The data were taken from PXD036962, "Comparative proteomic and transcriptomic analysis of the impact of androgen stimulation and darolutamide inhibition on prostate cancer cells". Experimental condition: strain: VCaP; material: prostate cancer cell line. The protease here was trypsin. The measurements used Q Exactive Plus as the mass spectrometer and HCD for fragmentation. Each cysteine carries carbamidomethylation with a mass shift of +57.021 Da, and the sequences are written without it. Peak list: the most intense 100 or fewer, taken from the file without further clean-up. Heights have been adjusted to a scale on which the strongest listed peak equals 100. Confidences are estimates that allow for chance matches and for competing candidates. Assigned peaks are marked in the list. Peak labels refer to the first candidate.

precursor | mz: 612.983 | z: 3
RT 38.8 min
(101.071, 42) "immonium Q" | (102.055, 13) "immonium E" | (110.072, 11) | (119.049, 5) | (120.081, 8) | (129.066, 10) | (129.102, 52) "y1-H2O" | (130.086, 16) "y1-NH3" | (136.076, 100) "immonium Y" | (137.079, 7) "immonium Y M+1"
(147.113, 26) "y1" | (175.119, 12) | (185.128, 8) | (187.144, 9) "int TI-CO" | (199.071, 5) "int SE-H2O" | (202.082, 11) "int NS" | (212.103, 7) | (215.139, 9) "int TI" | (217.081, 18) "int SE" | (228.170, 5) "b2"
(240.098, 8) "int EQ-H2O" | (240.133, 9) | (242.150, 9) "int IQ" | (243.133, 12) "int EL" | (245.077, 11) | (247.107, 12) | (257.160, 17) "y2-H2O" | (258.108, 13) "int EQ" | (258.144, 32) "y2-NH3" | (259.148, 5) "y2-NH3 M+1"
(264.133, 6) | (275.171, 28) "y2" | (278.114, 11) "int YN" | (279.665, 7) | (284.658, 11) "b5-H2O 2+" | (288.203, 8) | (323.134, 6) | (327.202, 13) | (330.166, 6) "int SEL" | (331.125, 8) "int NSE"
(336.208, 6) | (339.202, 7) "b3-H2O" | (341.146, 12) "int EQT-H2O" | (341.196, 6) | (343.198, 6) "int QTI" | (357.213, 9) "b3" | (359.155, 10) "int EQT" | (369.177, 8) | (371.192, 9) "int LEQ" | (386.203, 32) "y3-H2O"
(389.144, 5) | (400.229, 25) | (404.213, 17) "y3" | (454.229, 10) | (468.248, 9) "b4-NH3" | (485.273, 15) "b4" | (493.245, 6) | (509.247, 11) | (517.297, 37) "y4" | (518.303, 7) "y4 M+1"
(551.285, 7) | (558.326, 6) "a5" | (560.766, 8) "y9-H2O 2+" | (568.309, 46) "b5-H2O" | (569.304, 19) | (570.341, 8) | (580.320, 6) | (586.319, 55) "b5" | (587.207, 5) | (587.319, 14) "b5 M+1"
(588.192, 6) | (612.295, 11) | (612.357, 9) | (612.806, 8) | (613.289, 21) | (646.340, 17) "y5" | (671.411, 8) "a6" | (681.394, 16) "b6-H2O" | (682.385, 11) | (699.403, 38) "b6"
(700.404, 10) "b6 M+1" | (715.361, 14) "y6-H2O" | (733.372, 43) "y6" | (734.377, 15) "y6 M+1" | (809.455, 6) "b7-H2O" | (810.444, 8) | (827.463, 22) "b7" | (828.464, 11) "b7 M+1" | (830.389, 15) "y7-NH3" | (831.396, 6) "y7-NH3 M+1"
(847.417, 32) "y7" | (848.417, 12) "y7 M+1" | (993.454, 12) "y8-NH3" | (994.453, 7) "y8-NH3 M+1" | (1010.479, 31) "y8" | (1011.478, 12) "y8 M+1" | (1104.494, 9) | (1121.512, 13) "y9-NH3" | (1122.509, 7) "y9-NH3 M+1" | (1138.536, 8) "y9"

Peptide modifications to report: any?
None.

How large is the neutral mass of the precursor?
1835.927 Da. Working: subtract the proton mass 1.00728 from the m/z, then multiply by 3.

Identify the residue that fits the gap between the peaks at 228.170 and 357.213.
Measured gap 129.043 versus residue mass 129.043: a match to glutamate (E).

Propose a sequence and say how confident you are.
KVEQTIQYNSELEQK
Confidence in the match: confident

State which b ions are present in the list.
b2, b3, b4, b5, b6 and b7.

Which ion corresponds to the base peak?
For m/z 136.076, the assignment is immonium Y: the immonium ion of tyrosine.

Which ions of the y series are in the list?
y1, y2, y3, y4, y5, y6, y7, y8 and y9.

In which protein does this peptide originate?
GRIP and coiled-coil domain-containing protein 2 (GCC2, Q8IWJ2), residues 630 to 644.